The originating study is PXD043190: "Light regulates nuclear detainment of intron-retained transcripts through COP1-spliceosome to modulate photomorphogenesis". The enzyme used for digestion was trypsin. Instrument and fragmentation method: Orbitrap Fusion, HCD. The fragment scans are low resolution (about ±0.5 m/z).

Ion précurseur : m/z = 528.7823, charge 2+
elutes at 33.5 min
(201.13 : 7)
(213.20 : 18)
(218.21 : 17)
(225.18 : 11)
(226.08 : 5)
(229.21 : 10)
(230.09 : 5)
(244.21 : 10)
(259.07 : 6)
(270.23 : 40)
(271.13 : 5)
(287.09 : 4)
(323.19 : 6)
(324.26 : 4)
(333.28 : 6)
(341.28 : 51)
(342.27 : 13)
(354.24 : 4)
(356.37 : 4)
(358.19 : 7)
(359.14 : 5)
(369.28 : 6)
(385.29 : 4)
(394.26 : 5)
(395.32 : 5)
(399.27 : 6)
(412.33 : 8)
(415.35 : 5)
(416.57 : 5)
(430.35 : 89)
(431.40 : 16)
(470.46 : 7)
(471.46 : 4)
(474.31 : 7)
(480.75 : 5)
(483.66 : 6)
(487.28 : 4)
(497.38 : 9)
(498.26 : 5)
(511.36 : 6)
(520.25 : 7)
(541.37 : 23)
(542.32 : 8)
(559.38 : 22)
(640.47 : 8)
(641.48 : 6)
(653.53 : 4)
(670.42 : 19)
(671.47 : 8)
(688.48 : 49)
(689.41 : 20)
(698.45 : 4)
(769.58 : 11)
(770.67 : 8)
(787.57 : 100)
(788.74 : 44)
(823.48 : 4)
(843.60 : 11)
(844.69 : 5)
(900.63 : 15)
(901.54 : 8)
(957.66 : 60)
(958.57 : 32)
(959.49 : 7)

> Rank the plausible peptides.
  VGIVEEPDKA (confidence 99%)

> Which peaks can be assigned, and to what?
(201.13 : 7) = none
(213.20 : 18) = none
(218.21 : 17) = y2+
(225.18 : 11) = none
(226.08 : 5) = none
(229.21 : 10) = none
(230.09 : 5) = none
(244.21 : 10) = none
(259.07 : 6) = none
(270.23 : 40) = b3+
(271.13 : 5) = none
(287.09 : 4) = none
(323.19 : 6) = none
(324.26 : 4) = none
(333.28 : 6) = y3+
(341.28 : 51) = a4+
(342.27 : 13) = none
(354.24 : 4) = none
(356.37 : 4) = none
(358.19 : 7) = none
(359.14 : 5) = none
(369.28 : 6) = b4+
(385.29 : 4) = none
(394.26 : 5) = none
(395.32 : 5) = none
(399.27 : 6) = none
(412.33 : 8) = y4-H2O+
(415.35 : 5) = none
(416.57 : 5) = none
(430.35 : 89) = y4+
(431.40 : 16) = y4+ iso1
(470.46 : 7) = none
(471.46 : 4) = none
(474.31 : 7) = none
(480.75 : 5) = none
(483.66 : 6) = none
(487.28 : 4) = none
(497.38 : 9) = none
(498.26 : 5) = none
(511.36 : 6) = none
(520.25 : 7) = none
(541.37 : 23) = y5-H2O+
(542.32 : 8) = none
(559.38 : 22) = y5+
(640.47 : 8) = none
(641.48 : 6) = none
(653.53 : 4) = none
(670.42 : 19) = y6-H2O+
(671.47 : 8) = none
(688.48 : 49) = y6+
(689.41 : 20) = y6+ iso1
(698.45 : 4) = none
(769.58 : 11) = y7-H2O+
(770.67 : 8) = none
(787.57 : 100) = y7+
(788.74 : 44) = y7+ iso1
(823.48 : 4) = none
(843.60 : 11) = none
(844.69 : 5) = none
(900.63 : 15) = y8+
(901.54 : 8) = y8+ iso1
(957.66 : 60) = y9+
(958.57 : 32) = y9+ iso1
(959.49 : 7) = none

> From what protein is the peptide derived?
Bifunctional monothiol glutaredoxin-S16, chloroplastic (GRXS16, Q8H7F6), residues 128 to 137; it is shared, with other genes numbering 1.